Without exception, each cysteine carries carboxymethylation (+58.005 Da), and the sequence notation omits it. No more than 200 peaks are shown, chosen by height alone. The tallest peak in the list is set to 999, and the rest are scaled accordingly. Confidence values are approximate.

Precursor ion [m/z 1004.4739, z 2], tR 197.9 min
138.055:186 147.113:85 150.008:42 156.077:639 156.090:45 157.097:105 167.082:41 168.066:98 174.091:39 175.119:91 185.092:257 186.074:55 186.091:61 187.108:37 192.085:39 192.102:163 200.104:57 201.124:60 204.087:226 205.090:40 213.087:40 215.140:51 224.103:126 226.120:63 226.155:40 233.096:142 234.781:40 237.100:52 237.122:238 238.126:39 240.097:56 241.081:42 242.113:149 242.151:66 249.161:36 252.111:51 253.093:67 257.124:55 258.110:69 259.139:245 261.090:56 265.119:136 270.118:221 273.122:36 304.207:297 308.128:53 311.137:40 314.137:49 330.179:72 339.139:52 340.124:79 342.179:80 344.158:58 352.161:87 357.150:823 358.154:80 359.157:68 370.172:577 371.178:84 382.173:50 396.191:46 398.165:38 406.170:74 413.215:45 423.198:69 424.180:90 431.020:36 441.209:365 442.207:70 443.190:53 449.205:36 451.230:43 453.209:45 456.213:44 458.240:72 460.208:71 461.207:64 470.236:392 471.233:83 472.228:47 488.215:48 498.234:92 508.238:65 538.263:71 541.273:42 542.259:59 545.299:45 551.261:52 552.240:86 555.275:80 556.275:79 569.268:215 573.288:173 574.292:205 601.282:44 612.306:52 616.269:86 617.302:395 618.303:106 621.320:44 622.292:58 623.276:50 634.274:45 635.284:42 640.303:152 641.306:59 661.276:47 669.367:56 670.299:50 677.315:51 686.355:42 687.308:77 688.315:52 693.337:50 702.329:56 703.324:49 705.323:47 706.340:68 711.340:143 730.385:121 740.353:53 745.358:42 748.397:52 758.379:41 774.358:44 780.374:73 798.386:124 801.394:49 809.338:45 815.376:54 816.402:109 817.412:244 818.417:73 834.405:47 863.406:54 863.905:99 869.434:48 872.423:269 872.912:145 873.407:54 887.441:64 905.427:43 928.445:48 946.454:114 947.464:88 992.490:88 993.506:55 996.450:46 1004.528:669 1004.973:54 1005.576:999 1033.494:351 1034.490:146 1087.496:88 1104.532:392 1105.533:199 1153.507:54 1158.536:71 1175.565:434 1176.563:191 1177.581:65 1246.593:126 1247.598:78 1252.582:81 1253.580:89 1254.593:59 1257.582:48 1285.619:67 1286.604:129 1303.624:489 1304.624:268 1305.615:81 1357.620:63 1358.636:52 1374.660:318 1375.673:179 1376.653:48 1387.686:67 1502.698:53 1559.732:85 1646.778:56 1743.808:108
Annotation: y1 156.077, internal-PS-CO 157.097, internal-PS-H2O 167.082, internal-PS 185.092, internal-QA 200.104, internal-SL 201.124, internal-PSG-H2O 224.103, a2 237.122, a2 13C 238.126, internal-PSG 242.113, y2-NH3 253.093, internal-GQA 257.124, b2 265.119, y2 270.118, y3-H2O 339.139, y3-NH3 340.124, b3-H2O 344.158, y3 357.150, y3 13C 358.154, internal-AASE 359.157, internal-PSGQ 370.172, internal-PSGQ 13C 371.178, internal-PSGQA 441.209, b4 449.205, y4-NH3 453.209, y4 470.236, b5-H2O 488.215, b6-H2O 616.269, y5 617.302, y5 13C 618.303, b6 634.274, b7-H2O 687.308, b7-H2O 13C 688.315, b7 705.323, y6 730.385, y16(2+) 780.374, b9-H2O 815.376, y7 817.412, y7 13C 818.417, y18-H2O(2+) 863.406, y18-NH3(2+) 863.905, y18(2+) 872.423, y8-H2O 928.445, y8 946.454, y8 13C 947.464, y9 1033.494, y9 13C 1034.490, y10-NH3 1087.496, y10 1104.532, y10 13C 1105.533, y11-NH3 1158.536, y11 1175.565, y11 13C 1176.563, y12 1246.593, y12 13C 1247.598, y13-H2O 1285.619, y13-NH3 1286.604, y13 1303.624, y13 13C 1304.624, y14-NH3 1357.620, y14 1374.660, y14 13C 1375.673, y15 1502.698, y16 1559.732, y17 1646.778, y18 1743.808
Putative peptide: YTPSGQAGAAASESLFISNH (99%)
Matched intensity: 52%
Backbone bonds with an ion: 18 of 19
Protein's organism: Callithrix jacchus
Measured neutral mass: 2006.933 Da

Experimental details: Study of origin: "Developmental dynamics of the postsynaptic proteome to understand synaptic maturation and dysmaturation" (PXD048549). The study covers Callithrix jacchus and Mus musculus. Sample details: health: normal; time: adult; extract: postsynaptic density fraction. The proteins had been digested by trypsin. Spectra from Q Exactive HF-X, fragmentation method HCD.